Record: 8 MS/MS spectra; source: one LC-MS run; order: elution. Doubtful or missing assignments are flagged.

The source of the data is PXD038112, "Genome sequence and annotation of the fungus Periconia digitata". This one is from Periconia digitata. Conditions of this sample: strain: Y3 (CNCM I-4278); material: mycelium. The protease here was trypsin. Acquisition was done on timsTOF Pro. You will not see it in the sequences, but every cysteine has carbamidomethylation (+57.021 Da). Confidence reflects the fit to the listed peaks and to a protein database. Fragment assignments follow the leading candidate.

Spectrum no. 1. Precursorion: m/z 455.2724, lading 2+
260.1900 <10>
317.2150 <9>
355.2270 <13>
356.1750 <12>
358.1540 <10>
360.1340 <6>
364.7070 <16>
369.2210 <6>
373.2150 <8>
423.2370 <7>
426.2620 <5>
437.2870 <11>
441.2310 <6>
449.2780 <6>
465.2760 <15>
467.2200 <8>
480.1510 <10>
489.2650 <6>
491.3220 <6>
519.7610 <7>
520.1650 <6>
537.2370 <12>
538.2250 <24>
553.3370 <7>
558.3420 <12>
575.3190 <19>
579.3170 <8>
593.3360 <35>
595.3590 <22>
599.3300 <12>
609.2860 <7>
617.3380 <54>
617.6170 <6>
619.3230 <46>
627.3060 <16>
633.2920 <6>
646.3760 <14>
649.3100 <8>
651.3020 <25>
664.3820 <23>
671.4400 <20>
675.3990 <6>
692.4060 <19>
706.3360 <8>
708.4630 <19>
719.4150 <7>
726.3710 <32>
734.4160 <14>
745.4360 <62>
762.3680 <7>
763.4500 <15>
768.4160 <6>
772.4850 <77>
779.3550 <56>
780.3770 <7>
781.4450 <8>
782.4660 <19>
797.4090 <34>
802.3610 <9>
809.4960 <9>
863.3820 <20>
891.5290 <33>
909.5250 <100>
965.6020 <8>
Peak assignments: y3+ = 317.2150, y6+ = 671.4400, y7+ = 772.4850, b4+ = 465.2760, b5+ = 593.3360, b6+ = 692.4060, b7+ = 763.4500, b5-H2O+ = 575.3190, b7-H2O+ = 745.4360, b7-H2O++ = 373.2150, a4+ = 437.2870
Proposed peptide: HTIIQVAK [high, 85%]
Source protein: Protein kinase domain-containing protein (PDIGIT_LOCUS10960, A0A9W4UKV3)

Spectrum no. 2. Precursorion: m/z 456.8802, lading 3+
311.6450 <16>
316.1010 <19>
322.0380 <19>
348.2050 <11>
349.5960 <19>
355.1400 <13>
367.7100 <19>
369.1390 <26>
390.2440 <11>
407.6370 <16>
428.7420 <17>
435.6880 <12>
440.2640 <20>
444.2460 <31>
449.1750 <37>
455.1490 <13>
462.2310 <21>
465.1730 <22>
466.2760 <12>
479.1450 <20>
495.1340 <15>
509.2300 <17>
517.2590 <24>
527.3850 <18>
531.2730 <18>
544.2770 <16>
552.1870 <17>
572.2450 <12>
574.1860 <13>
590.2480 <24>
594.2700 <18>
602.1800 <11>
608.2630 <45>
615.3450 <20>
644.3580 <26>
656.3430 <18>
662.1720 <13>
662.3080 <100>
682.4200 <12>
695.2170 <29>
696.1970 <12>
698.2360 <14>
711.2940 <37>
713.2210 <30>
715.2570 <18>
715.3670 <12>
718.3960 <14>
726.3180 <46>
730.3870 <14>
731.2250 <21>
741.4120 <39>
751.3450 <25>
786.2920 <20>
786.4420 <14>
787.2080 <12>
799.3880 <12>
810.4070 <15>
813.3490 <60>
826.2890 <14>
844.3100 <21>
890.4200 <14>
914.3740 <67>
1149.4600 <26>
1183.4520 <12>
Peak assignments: y5+ = 608.2630, b4+ = 462.2310, b6+ = 662.3080
Proposed peptide: KFADAEVQADM[Oxidation]K [moderate, 80%]

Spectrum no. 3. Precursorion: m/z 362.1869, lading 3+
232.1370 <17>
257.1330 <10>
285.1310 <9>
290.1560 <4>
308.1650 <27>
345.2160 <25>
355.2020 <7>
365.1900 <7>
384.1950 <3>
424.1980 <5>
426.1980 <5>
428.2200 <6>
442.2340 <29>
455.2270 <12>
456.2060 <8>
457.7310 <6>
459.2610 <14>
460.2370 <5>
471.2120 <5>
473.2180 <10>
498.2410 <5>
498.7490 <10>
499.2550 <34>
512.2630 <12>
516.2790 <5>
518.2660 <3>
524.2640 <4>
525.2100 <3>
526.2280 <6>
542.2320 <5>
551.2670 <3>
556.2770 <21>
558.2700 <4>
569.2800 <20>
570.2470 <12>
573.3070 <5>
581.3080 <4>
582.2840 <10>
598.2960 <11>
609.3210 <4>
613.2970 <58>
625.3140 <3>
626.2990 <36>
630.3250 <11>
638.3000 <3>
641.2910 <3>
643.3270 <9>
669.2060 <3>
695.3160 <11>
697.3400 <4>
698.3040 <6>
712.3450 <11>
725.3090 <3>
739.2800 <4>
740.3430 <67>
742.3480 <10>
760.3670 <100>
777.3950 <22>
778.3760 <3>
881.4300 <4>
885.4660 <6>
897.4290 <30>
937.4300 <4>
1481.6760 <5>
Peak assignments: y2+ = 232.1370, y4+ = 459.2610, y5+ = 516.2790, y6+ = 573.3070, y7+ = 630.3250, y8+ = 777.3950, y9++ = 457.7310, b3+ = 308.1650, b5+ = 512.2630, b6+ = 569.2800, b7+ = 626.2990, b8+ = 740.3430, y4-NH3+ = 442.2340, y5-NH3+ = 499.2550, y6-NH3+ = 556.2770, y7-NH3+ = 613.2970, y8-NH3+ = 760.3670, y9-NH3+ = 897.4290, y10-NH3++ = 498.7490, b3-H2O+ = 290.1560, b6-H2O+ = 551.2670, a8+ = 712.3450, int. HF = 285.1310
Proposed peptide: AVHFGGGNIGR [very high, 99%]
Source protein: Mannitol-1-phosphate 5-dehydrogenase (PDIGIT_LOCUS10693, A0A9W4XR37)

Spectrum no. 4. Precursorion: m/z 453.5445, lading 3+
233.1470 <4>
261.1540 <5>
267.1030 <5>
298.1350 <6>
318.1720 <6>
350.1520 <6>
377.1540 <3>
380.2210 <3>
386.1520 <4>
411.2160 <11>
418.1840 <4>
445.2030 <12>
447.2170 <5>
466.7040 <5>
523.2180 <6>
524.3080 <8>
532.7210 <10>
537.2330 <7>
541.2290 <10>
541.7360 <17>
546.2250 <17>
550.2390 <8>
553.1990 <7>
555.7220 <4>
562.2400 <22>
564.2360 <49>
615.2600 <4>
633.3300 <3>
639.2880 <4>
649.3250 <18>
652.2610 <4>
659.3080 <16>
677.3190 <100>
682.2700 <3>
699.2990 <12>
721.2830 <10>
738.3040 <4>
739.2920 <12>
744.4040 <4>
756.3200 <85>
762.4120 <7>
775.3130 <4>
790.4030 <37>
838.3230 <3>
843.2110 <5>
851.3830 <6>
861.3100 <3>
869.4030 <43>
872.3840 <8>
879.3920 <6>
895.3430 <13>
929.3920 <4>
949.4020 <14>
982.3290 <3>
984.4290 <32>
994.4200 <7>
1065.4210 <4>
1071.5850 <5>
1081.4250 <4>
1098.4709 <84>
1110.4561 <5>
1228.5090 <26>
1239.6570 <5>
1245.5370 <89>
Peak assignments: y3+ = 318.1720, y4+ = 447.2170, y5+ = 562.2400, y6+ = 699.2990, y6++ = 350.1520, y7+ = 756.3200, y8+ = 869.4030, y9+ = 984.4290, y10+ = 1098.4709, y11+ = 1245.5370, b2+ = 261.1540, y6-NH3+ = 682.2700, y7-H2O+ = 738.3040, y7-NH3+ = 739.2920, y10-NH3++ = 541.2290, y11-NH3+ = 1228.5090
Proposed peptide: LFNDLGHDENGK [very high, 99%]
Source protein: Uncharacterized protein (PDIGIT_LOCUS14105, A0A9W4USZ3)

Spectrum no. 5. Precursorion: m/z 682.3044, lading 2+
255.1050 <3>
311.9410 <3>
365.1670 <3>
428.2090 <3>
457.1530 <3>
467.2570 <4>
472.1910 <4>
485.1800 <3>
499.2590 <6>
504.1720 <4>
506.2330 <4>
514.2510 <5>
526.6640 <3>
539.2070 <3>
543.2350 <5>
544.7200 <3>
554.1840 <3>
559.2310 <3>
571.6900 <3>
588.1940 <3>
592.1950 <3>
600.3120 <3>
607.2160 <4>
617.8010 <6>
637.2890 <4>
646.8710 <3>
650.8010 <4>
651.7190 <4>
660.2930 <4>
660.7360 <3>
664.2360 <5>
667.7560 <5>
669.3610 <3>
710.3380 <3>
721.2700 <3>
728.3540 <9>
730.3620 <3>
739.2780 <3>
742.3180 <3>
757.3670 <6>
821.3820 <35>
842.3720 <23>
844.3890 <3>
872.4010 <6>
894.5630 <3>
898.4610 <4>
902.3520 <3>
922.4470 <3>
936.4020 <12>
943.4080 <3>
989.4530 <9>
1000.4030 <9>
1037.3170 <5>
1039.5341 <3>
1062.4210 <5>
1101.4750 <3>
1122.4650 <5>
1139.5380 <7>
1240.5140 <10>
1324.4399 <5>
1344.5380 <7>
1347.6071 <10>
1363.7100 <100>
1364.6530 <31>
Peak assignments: y5+ = 637.2890, y7+ = 821.3820, y8+ = 936.4020, y10+ = 1122.4650, b5+ = 428.2090, b6+ = 543.2350, b10+ = 943.4080, y8-CH4SO+ = 872.4010, y9-H2O+ = 989.4530
Proposed peptide: AGLDADPSSEVM[Oxidation]R [high, 90%]
Source protein: STI1 domain-containing protein (PDIGIT_LOCUS1198, A0A9W4XDS8)

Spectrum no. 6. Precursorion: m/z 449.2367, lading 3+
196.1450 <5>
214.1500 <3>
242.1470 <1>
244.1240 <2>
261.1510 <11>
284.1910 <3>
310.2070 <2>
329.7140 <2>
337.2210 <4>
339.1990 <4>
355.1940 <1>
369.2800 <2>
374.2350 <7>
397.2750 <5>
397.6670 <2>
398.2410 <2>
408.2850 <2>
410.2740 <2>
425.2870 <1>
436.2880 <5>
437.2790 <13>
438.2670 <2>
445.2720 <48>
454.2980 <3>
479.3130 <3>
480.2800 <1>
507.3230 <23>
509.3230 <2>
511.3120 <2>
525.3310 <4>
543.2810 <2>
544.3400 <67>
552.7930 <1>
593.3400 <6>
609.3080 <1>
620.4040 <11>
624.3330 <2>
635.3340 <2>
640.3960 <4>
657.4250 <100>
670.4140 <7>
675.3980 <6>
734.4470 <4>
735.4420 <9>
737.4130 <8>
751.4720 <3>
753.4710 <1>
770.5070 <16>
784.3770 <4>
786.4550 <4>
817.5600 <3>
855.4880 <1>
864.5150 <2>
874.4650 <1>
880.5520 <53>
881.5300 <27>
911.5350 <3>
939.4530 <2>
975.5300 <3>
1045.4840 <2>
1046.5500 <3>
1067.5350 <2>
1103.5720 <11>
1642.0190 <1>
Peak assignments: y5+ = 624.3330, y6+ = 737.4130, y7+ = 874.4650, y8+ = 975.5300, y9+ = 1046.5500, y10+ = 1103.5720, b6+ = 609.3080, y10-H2O++ = 543.2810
Proposed peptide: ELGATHLINYSK [high, 90%]
Source protein: Enoyl reductase (ER) domain-containing protein (PDIGIT_LOCUS12543, A0A9W4UNU6)
Another precursor seems to contribute: QIIVAINK/2 at m/z 449.78, with b2+ = 242.1470, y2+ = 261.1510, y3+ = 374.2350, y4+ = 445.2720, b4+ = 454.2980, b5+ = 525.3310, y5+ = 544.3400, y6+ = 657.4250, y7+ = 770.5070

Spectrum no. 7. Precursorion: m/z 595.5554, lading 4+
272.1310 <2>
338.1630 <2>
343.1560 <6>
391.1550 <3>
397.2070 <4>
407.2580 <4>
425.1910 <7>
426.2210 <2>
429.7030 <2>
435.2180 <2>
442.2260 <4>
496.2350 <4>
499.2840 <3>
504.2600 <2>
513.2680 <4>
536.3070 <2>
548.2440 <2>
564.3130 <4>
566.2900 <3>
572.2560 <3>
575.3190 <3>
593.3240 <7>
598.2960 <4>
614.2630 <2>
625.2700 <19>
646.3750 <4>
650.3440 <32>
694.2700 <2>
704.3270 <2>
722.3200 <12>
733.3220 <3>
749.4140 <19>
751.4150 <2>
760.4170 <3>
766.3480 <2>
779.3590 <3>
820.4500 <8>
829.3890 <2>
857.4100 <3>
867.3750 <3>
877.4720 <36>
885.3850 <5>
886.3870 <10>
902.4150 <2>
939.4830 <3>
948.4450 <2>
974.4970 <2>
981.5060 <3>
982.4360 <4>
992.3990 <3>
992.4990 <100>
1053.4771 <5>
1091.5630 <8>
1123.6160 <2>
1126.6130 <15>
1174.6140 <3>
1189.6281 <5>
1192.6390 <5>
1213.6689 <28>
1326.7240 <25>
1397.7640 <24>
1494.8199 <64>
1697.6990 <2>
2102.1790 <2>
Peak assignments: y11+ = 1126.6130, y13+ = 1326.7240, y14+ = 1397.7640, y15+ = 1494.8199, b3+ = 425.1910, b4+ = 496.2350, b5+ = 625.2700, b6+ = 722.3200, b7+ = 885.3850, b8+ = 982.4360, b9+ = 1053.4771, y16-H2O++ = 820.4500, b7-H2O+ = 867.3750
Proposed peptide: TWHAEPYPAISPTRPELSAAGK [high, 90%]
Source protein: NAD(P)-binding protein (PDIGIT_LOCUS2719, A0A9W4XR56)
Another precursor seems to contribute: VVDGAVGGEFIK/2 at m/z 595.82, with b5+ = 442.2260, y4+ = 536.3070, y5+ = 593.3240, y6+ = 650.3440, y7+ = 749.4140, y9+ = 877.4720, y10+ = 992.4990, y11+ = 1091.5630

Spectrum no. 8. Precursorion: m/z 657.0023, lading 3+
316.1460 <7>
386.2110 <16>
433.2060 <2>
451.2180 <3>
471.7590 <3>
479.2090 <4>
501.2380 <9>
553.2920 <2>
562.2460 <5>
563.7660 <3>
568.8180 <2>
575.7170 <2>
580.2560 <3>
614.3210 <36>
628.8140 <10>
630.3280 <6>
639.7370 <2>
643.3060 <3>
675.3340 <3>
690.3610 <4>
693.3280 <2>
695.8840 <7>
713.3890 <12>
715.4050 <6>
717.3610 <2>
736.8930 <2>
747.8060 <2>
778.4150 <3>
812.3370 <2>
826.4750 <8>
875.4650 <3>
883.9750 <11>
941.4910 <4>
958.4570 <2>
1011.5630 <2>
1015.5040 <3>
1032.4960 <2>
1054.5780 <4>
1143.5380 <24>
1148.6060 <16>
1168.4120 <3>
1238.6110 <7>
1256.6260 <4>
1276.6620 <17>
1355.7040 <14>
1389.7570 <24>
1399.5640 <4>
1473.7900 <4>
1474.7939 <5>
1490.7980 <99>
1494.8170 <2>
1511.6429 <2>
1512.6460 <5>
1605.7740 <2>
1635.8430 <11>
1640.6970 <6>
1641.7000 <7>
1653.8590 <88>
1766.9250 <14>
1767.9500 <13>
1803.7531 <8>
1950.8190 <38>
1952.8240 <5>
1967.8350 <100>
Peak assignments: y3+ = 386.2110, y4+ = 501.2380, y5+ = 614.3210, y6+ = 713.3890, y7+ = 826.4750, y9+ = 1011.5630, y10+ = 1148.6060, y11+ = 1276.6620, y12+ = 1389.7570, y13+ = 1490.7980, y14+ = 1653.8590, y15+ = 1766.9250, y15++ = 883.9750, y16++ = 941.4910, b3+ = 316.1460, b4+ = 479.2090, b5+ = 580.2560, b6+ = 693.3280, b8+ = 958.4570, b10+ = 1143.5380, b11+ = 1256.6260, b11++ = 628.8140, b12+ = 1355.7040, y11-NH3++ = 630.3280, y13-NH3+ = 1473.7900, y13-H2O++ = 736.8930, y14-H2O+ = 1635.8430, y15-NH3++ = 875.4650, b5-H2O+ = 562.2460, b6-H2O+ = 675.3340, b10-NH3++ = 563.7660, b11-H2O+ = 1238.6110, a4+ = 451.2180, y13-NH3+ isotope = 1474.7939
Proposed peptide: SDLYTLQHGQLVIDPNR [very high, 99%]
Source protein: UTP--glucose-1-phosphate uridylyltransferase (PDIGIT_LOCUS7501, A0A9W4UDY4)